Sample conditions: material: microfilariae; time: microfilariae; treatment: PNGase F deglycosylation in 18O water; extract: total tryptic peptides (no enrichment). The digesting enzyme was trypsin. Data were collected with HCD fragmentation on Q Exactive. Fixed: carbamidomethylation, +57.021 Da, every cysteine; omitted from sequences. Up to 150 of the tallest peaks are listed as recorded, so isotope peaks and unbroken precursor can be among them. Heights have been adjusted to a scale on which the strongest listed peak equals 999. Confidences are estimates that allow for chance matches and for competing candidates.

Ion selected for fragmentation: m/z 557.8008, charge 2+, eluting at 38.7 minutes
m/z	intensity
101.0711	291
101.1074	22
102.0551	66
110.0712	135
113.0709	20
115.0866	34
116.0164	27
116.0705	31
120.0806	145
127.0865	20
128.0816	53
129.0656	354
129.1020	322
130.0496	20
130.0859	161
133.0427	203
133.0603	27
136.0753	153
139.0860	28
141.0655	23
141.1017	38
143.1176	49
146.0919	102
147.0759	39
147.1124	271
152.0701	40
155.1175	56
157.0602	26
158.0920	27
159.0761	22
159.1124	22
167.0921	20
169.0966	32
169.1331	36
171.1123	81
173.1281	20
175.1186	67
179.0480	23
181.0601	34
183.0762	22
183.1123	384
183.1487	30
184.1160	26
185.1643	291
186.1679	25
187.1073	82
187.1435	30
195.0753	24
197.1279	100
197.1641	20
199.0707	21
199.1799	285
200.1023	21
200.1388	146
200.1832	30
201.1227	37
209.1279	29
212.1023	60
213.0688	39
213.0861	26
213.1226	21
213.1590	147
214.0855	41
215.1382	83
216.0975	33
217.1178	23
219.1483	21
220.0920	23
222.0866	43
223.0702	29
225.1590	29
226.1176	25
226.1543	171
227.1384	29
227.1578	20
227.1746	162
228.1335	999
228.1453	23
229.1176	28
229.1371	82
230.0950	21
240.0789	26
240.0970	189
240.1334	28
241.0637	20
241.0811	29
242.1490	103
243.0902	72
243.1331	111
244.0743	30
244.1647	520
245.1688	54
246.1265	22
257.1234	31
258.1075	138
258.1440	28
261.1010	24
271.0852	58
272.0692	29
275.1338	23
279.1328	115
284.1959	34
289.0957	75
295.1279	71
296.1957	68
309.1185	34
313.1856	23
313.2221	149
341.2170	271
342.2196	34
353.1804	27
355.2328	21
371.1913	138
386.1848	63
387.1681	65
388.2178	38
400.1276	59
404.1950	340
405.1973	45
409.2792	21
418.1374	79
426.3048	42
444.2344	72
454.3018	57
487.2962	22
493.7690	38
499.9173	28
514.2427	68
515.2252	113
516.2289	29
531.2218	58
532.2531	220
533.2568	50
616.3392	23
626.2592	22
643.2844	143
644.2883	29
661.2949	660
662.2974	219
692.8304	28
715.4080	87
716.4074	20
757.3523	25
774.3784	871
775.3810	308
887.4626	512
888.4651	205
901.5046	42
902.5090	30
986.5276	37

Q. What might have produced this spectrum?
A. {"GAVLIEQCPK": "99%"}

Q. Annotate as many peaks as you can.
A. 101.07 -> a2, 101.11 -> imm K, 102.06 -> imm E, 129.07 -> b2, 129.10 -> y1-H2O, 130.09 -> y1-NH3, 133.04 -> imm C(cam), 143.12 -> internal AV-CO, 147.11 -> y1, 171.11 -> internal AV, 185.16 -> internal VL-CO, 186.17 -> internal VL-CO M+1, 199.18 -> internal LI-CO, 200.14 -> a3, 200.18 -> internal LI-CO M+1, 213.16 -> internal VL, 215.14 -> internal IE-CO, 226.15 -> y2-H2O, 227.14 -> y2-NH3, 227.16 -> y2-H2O M+1, 227.17 -> internal LI, 228.13 -> b3, 229.14 -> b3 M+1, 240.10 -> internal EQ-H2O, 243.13 -> internal IE, 244.16 -> y2, 245.17 -> y2 M+1, 258.11 -> internal EQ, 261.10 -> internal QC-CO, 284.20 -> internal AVL, 289.10 -> internal QC, 313.22 -> a4, 341.22 -> b4, 342.22 -> b4 M+1, 353.18 -> internal IEQ-H2O, 371.19 -> internal IEQ, 386.18 -> y3-H2O, 387.17 -> y3-NH3, 400.13 -> internal EQC-H2O, 404.20 -> y3, 405.20 -> y3 M+1, 418.14 -> internal EQC, 426.30 -> a5, 444.23 -> y7(2+), 454.30 -> b5, 493.77 -> y8(2+), 514.24 -> y4-H2O, 515.23 -> y4-NH3, 516.23 -> y4-NH3 M+1, 531.22 -> internal IEQC, 532.25 -> y4, 533.26 -> y4 M+1, 643.28 -> y5-H2O, 644.29 -> y5-H2O M+1, 661.29 -> y5, 662.30 -> y5 M+1, 757.35 -> y6-NH3, 774.38 -> y6, 775.38 -> y6 M+1, 887.46 -> y7, 888.47 -> y7 M+1, 986.53 -> y8